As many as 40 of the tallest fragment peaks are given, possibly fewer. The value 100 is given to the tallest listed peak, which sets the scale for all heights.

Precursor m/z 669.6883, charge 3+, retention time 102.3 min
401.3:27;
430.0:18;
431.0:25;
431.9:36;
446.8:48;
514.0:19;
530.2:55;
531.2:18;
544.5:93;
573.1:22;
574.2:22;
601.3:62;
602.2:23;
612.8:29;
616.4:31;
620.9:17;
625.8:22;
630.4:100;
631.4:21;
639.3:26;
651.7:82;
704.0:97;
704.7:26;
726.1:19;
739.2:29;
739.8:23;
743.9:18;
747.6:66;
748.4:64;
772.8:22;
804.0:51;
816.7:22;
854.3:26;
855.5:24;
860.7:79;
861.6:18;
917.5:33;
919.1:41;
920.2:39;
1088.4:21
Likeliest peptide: GLEDVSRYPELFAELLR
Posterior probability: 99%
Molecular formula: C91H143N23O28 | Calculated mass: 2006.0473 Da | Error: -2.1 ppm | Explained intensity: 53% | Backbone bonds with an ion: 10 of 16 | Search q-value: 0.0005 | Source protein: Dipeptidase (PIBRA_LOCUS14473, A0A9P0XLR9) | Location: 242-258
Fragment assignments:
  401.3 y3
  530.2 y4
  544.5 y9++
  625.8 y10++
  747.6 y12++
  854.3 y14++
  919.1 y15++
  514.0 b5
  574.2 b10++
  630.4 b11++
  739.8 b13++
  804.0 b14++
  860.7 b15++
  601.3 y5 or b6
  704.0 y11++ or b12++
  531.2 y4 isotope

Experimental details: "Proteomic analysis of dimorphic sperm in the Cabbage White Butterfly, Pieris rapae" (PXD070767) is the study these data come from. Source organism: Pieris rapae rapae. The sample was digested using trypsin. MS/MS on Orbitrap Fusion Lumos, fragmentation by CID. Low-resolution MS/MS; allow 0.5 m/z on fragment masses.